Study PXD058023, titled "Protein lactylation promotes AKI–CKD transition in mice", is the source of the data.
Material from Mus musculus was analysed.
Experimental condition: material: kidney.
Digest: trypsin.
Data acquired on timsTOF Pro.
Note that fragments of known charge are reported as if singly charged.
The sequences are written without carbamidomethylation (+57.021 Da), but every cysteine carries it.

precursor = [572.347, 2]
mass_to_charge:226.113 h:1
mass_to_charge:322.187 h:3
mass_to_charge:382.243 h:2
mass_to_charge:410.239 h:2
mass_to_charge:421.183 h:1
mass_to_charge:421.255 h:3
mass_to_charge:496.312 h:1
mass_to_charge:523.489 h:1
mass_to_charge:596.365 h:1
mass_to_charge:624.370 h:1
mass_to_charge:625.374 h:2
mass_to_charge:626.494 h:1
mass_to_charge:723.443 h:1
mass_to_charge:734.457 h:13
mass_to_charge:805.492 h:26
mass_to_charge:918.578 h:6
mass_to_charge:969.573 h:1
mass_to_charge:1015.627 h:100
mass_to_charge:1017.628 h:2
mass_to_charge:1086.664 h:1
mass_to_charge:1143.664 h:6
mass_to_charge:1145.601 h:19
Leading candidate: GAPLAK[hydroxyisobutyryl]VVFR (prob. 90%)
Explained intensity: 82%
Bonds covered: 9 of 9
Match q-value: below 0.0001
Stretches of unproven order: none
Assigned peaks:
mz,ion
1015.627,y8
805.492,y6
734.457,y5
918.578,y7
322.187,y2
421.255,y3
410.239,b5
382.243,a5
723.443,b7
1086.664,y9
624.370,b6
496.312,int(PLAK[hydroxyisobutyryl])
969.573,b9